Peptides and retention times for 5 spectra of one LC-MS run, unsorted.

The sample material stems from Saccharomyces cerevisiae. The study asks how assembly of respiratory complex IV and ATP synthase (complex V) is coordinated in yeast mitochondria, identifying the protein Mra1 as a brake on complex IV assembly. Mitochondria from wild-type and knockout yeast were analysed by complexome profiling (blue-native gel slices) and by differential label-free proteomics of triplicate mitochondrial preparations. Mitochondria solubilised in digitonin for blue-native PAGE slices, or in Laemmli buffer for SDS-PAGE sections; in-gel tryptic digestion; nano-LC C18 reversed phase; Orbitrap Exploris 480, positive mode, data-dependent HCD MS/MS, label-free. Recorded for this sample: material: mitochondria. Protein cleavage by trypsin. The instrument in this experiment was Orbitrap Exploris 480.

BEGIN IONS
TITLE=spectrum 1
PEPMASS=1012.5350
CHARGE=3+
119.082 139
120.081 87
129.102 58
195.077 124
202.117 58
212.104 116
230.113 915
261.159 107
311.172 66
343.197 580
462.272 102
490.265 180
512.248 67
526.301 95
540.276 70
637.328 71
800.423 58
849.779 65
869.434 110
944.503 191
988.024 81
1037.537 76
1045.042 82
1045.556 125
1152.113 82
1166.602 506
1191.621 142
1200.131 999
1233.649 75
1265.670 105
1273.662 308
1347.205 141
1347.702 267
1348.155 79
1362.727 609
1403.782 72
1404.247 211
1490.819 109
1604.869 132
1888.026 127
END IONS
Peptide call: TQLFFPNVNSPSVNKPVPSISLETYTR (confident)
Marked peaks:
| m/z | ion |
|---|---|
| 540.276 | y4 |
| 869.434 | y7 |
| 1166.602 | y10 |
| 1265.670 | y11 |
| 1362.727 | y12 |
| 1490.819 | y13 |
| 1604.869 | y14 |
| 1888.026 | y17 |
| 944.503 | y17 2+ |
| 988.024 | y18 2+ |
| 1045.042 | y19 2+ |
| 1200.131 | y22 2+ |
| 1273.662 | y23 2+ |
| 1347.205 | y24 2+ |
| 230.113 | b2 |
| 343.197 | b3 |
| 490.265 | b4 |
| 637.328 | b5 |
| 1191.621 | y22-NH3 2+ |
| 212.104 | b2-H2O |
| 202.117 | a2 |
| 462.272 | a4 |
| 261.159 | int. LF |
| 311.172 | int. PNV |
| 512.248 | int. PNVNS |
| 526.301 | int. PSVNK |
| 120.081 | immonium F |
| 1347.702 | y24 2+ iso1 |
RT: 128.9 min

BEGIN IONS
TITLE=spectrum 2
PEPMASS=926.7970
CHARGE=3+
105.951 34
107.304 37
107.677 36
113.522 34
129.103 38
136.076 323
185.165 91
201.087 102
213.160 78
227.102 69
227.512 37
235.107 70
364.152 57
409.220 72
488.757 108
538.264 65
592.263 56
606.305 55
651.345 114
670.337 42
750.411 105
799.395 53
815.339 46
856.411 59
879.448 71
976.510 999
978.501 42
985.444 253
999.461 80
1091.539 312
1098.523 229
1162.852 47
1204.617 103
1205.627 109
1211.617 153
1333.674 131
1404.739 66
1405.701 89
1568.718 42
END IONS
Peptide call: IVAEAGEGEEIIYAELDPEVIESFR (confident)
Marked peaks:
| m/z | ion |
|---|---|
| 409.220 | y3 |
| 538.264 | y4 |
| 651.345 | y5 |
| 750.411 | y6 |
| 879.448 | y7 |
| 976.510 | y8 |
| 488.757 | y8 2+ |
| 1091.539 | y9 |
| 1204.617 | y10 |
| 1333.674 | y11 |
| 213.160 | b2 |
| 670.337 | b7 |
| 856.411 | b9 |
| 985.444 | b10 |
| 1098.523 | b11 |
| 1211.617 | b12 |
| 185.165 | a2 |
| 201.087 | int. AE |
| 227.102 | int. PE |
| 235.107 | int. YA |
| 364.152 | int. YAE |
| 136.076 | immonium Y |
| 1205.627 | y10 iso1 |
RT: 146.0 min

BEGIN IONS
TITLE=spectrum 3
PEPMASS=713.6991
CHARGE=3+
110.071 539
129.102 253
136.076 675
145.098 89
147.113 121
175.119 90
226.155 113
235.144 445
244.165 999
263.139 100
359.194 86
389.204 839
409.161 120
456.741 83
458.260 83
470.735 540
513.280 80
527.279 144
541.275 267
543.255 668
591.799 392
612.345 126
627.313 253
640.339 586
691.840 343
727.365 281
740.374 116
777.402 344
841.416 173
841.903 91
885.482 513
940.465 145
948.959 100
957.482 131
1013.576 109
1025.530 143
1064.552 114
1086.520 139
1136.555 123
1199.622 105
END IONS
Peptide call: RTPGEVHYIEAEALDVDPK (probable)
Marked peaks:
| m/z | ion |
|---|---|
| 147.113 | y1 |
| 244.165 | y2 |
| 359.194 | y3 |
| 458.260 | y4 |
| 957.482 | y9 |
| 1086.520 | y10 |
| 1199.622 | y11 |
| 541.275 | b5 |
| 640.339 | b6 |
| 777.402 | b7 |
| 389.204 | b7 2+ |
| 940.465 | b8 |
| 470.735 | b8 2+ |
| 527.279 | b9 2+ |
| 591.799 | b10 2+ |
| 627.313 | b11 2+ |
| 691.840 | b12 2+ |
| 727.365 | b13 2+ |
| 841.416 | b15 2+ |
| 129.102 | y1-H2O |
| 226.155 | y2-H2O |
| 740.374 | y7-NH3 |
| 513.280 | a5 |
| 612.345 | a6 |
| 543.255 | int. HYIE |
| 110.071 | immonium H |
| 136.076 | immonium Y |
RT: 96.0 min

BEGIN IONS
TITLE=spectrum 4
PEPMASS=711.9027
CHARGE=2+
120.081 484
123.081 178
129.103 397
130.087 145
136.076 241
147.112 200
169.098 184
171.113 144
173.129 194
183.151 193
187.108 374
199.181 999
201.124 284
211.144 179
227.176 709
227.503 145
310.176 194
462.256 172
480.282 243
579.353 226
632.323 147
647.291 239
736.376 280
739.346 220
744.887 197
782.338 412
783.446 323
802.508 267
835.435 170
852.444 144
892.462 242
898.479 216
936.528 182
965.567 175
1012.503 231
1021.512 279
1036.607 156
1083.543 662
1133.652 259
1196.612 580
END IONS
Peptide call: LIIANDGFVGLYK (confident)
Marked peaks:
| m/z | ion |
|---|---|
| 147.112 | y1 |
| 310.176 | y2 |
| 480.282 | y4 |
| 579.353 | y5 |
| 783.446 | y7 |
| 898.479 | y8 |
| 1012.503 | y9 |
| 1083.543 | y10 |
| 1196.612 | y11 |
| 227.176 | b2 |
| 129.103 | y1-H2O |
| 130.087 | y1-NH3 |
| 199.181 | a2 |
| 171.113 | int. GL |
| 120.081 | immonium F |
| 136.076 | immonium Y |
RT: 120.7 min

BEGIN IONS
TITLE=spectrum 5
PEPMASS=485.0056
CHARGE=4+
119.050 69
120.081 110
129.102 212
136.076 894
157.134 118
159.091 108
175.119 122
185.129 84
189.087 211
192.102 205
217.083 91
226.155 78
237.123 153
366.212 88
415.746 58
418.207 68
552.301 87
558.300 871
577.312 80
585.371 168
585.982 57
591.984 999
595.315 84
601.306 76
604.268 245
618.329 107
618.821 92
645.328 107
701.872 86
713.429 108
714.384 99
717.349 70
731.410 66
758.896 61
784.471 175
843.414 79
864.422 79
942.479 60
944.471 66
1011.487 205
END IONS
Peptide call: YTGGRIGESWVITEGRR (confident)
Marked peaks:
| m/z | ion |
|---|---|
| 175.119 | y1 |
| 618.329 | y5 |
| 731.410 | y6 |
| 366.212 | y6 2+ |
| 415.746 | y7 2+ |
| 552.301 | y9 2+ |
| 645.328 | y11 2+ |
| 701.872 | y12 2+ |
| 558.300 | y15 3+ |
| 591.984 | y16 3+ |
| 601.306 | y5-NH3 |
| 714.384 | y6-NH3 |
| 237.123 | a2 |
| 189.087 | int. ES-CO |
| 217.083 | int. ES |
| 136.076 | immonium Y |
| 159.091 | immonium W |
RT: 86.1 min